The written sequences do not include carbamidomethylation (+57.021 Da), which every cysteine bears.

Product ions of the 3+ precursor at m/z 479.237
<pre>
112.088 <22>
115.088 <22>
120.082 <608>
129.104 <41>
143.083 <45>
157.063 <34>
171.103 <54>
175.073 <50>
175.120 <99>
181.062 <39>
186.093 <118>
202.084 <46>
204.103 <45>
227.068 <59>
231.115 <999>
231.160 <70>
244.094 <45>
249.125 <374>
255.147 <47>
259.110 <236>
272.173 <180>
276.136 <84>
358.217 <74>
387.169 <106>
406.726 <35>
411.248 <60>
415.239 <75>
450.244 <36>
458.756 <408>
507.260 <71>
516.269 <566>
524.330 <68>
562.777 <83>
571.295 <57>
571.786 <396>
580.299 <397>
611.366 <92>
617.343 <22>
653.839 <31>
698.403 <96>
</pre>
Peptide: Q[Deamidated]FQDSNSSLRPR
Est. probability: 0.98
Modifications: deamidation on Q1; Elemental formula: C59H94N20O22; Calculated monoisotopic mass: 1434.6852 Da; Share of listed intensity explained: 73%; Bonds covered: 8 of 11; From protein: Lysophosphatidic acid receptor 4 (LPAR4, Q99677); Location: 10-21; Observed mass: 1434.689 Da; Order not fixed by the main ion series: S7-R10
What each peak is:
<pre>
112.088 <22> "immonium R-17"
115.088 <22> "n/a"
120.082 <608> "immonium F"
129.104 <41> "n/a"
143.083 <45> "n/a"
157.063 <34> "SS-18 internal"
171.103 <54> "n/a"
175.073 <50> "SS internal"
175.120 <99> "y1"
181.062 <39> "n/a"
186.093 <118> "n/a"
202.084 <46> "SN internal"
204.103 <45> "n/a"
227.068 <59> "n/a"
231.115 <999> "n/a"
231.160 <70> "n/a"
244.094 <45> "QD internal"
249.125 <374> "a2"
255.147 <47> "y2-17"
259.110 <236> "b2-18"
272.173 <180> "y2"
276.136 <84> "FQ internal"
358.217 <74> "y6^2"
387.169 <106> "b3-18"
406.726 <35> "y7-17^2"
411.248 <60> "y3-17"
415.239 <75> "y7^2"
450.244 <36> "y8-17^2"
458.756 <408> "y8^2"
507.260 <71> "y9-18^2"
516.269 <566> "y9^2"
524.330 <68> "y4-17"
562.777 <83> "n/a"
571.295 <57> "y10-18^2"
571.786 <396> "y10-17^2"
580.299 <397> "y10^2"
611.366 <92> "y5-17"
617.343 <22> "n/a"
653.839 <31> "y11^2"
698.403 <96> "y6-17"
</pre>

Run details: The sample was prepared from Homo sapiens. Method used for fragmentation: HCD.